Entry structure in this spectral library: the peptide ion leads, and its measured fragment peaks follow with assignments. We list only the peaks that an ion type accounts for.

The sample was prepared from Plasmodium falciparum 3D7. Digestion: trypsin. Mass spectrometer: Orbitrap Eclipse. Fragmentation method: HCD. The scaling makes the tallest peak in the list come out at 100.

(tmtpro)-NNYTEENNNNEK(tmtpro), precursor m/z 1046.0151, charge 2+
136.076	8 [Y immonium]
229.093	7 [int(NN)]
305.215	72 [whole tag]
391.262	13 [a1]
419.258	70 [b1]
451.321	100 [y1]
505.306	16 [a2]
533.301	80 [b2]
562.353	10 [y2-H2O]
580.363	38 [y2]
668.370	58 [a3]
694.406	32 [y3]
696.365	62 [b3]
769.417	11 [a4]
779.402	9 [b4-H2O]
797.413	44 [b4]
808.449	27 [y4]
898.460	12 [a5]
908.445	9 [b5-H2O]
922.491	17 [y5]
926.455	50 [b5]
1027.500	9 [a6]
1036.535	19 [y6]
1037.502	7 [prec-NH3++]
1038.466	6 [b6-NH3]
1055.498	34 [b6]
1148.546	6 [y7-NH3]
1152.514	7 [b7-NH3]
1165.575	11 [y7]
1169.540	12 [b7]
1277.591	7 [y8-NH3]
1283.584	17 [b8]
1294.618	6 [y8]
1380.589	7 [b9-NH3]
1395.672	10 [y9]
1397.618	7 [b9]
1640.718	6 [b11]
Confidence: very high, 99%